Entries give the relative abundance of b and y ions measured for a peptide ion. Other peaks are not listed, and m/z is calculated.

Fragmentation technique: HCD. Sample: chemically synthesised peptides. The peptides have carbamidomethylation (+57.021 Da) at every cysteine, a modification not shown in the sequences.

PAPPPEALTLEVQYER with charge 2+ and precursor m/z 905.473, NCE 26
169.097	18	b2
175.119	5	y1
266.150	9	b3
304.162	2	y2
363.203	7	b4
467.225	2	y3
595.283	5	y4
660.335	2	b7
694.352	6	y5
724.375	33	y12²⁺
772.901	113	y13²⁺
773.419	72	b8
821.428	999	y14²⁺
823.394	9	y6
856.946	17	y15²⁺
936.479	7	y7
1037.526	12	y8
1150.610	10	y9
1221.647	8	y10
1447.743	24	y12
1544.796	18	y13

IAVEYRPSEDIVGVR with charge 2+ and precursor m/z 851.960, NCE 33
175.119	407	y1
185.128	251	b2
274.187	30	y2
284.197	119	b3
331.209	70	y3
413.239	139	b4
430.277	62	y4
486.261	54	y9²⁺
543.361	940	y5
564.312	49	y10²⁺
576.303	17	b5
580.783	73	b10²⁺
637.325	48	b11²⁺
645.844	999	y11²⁺
658.388	140	y6
710.365	28	y12²⁺
715.370	53	b13²⁺
732.404	231	b6
759.899	49	y13²⁺
787.431	45	y7
795.418	48	y14²⁺
829.457	27	b7
874.463	48	y8
971.516	912	y9
1045.531	104	b9
1160.558	855	b10
1273.642	268	b11
1372.711	119	b12
1429.732	143	b13
1528.801	120	b14

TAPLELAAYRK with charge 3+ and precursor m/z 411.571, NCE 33
147.113	145	y1
173.092	561	b2
269.161	130	y4²⁺
303.214	71	y2
304.679	85	y5²⁺
361.221	116	y6²⁺
425.743	143	y7²⁺
466.277	292	y3
482.285	316	y8²⁺
530.811	451	y9²⁺
537.314	671	y4
608.352	857	y5
721.436	729	y6
850.478	999	y7
963.562	466	y8

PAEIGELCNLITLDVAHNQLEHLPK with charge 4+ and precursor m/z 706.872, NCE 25
147.113	27	y1
169.097	28	b2
244.166	55	y2
298.140	64	b3
411.224	54	b4
468.245	28	b5
505.276	15	y13³⁺
538.958	56	y14³⁺
558.301	24	y9²⁺
576.653	77	y15³⁺
597.288	171	b6
614.348	34	y16³⁺
623.351	20	y5
643.354	52	y11²⁺
652.362	165	y17³⁺
700.868	147	y12²⁺
705.705	51	y18³⁺
710.372	109	b7
743.400	23	y19³⁺
757.410	146	y13²⁺
805.421	44	y21³⁺
807.934	999	y14²⁺
864.476	627	y15²⁺
921.018	47	y16²⁺
978.039	68	y17²⁺
978.537	104	y8
984.445	169	b9
1097.530	118	b10

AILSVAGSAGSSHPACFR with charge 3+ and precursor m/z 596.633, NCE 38
175.119	222	y1
185.128	458	b2
298.213	77	b3
322.187	37	y2
325.658	18	y5²⁺
385.245	29	b4
394.187	82	y6²⁺
437.703	24	y7²⁺
481.219	41	y8²⁺
482.218	65	y3
509.730	99	y9²⁺
545.248	81	y10²⁺
553.255	72	y4
588.764	72	y11²⁺
617.275	187	y12²⁺
650.308	999	y5
652.794	200	y13²⁺
702.328	21	y14²⁺
745.844	41	y15²⁺
787.367	144	y6
874.399	110	y7
961.431	71	y8
1018.452	204	y9
1089.489	95	y10
1176.521	52	y11
1233.543	114	y12
1304.580	69	y13

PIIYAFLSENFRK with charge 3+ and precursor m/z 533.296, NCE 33
147.113	61	y1
211.144	592	b2
282.666	36	y4²⁺
303.214	37	y2
324.228	191	b3
347.188	130	y5²⁺
390.704	198	y6²⁺
447.246	134	y7²⁺
487.292	112	b4
520.780	191	y8²⁺
556.298	249	y9²⁺
558.329	326	b5
564.325	310	y4
637.830	375	y10²⁺
693.368	251	y5
694.372	470	y11²⁺
705.397	225	b6
750.914	88	y12²⁺
780.400	999	y6
818.481	16	b7
893.484	361	y7
1040.552	202	y8
1111.589	235	y9
1274.653	94	y10

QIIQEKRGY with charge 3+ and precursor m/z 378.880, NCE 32
182.081	200	y1
239.103	73	y2
242.150	159	b2
262.153	93	y4²⁺
326.674	54	y5²⁺
390.704	221	y6²⁺
395.204	443	y3
447.246	555	y7²⁺
477.280	252	b8²⁺
503.788	46	y8²⁺
523.299	764	y4
652.341	999	y5
780.400	773	y6
893.484	71	y7

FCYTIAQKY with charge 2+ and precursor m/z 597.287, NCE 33
182.081	74	y1
308.106	999	b2
310.176	714	y2
438.235	169	y3
471.170	86	b3
509.272	419	y4
523.752	37	y8²⁺
572.217	85	b4
622.356	179	y5
685.301	16	b5
723.404	300	y6
756.339	10	b6
886.467	445	y7
1046.498	117	y8

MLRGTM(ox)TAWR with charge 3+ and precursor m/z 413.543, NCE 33
175.119	627	y1
201.120	48	b3²⁺
216.621	28	y3²⁺
229.631	76	b4²⁺
245.132	35	b2
267.145	7	y4²⁺
280.155	27	b5²⁺
353.672	16	b6²⁺
361.198	999	y2
401.233	74	b3
404.196	10	b7²⁺
432.235	964	y3
439.715	7	b8²⁺
458.254	22	b4
497.748	196	y8²⁺
533.283	743	y4
554.290	468	y9²⁺
559.302	350	b5
680.318	16	y5
706.337	78	b6
807.385	29	b7
838.388	19	y7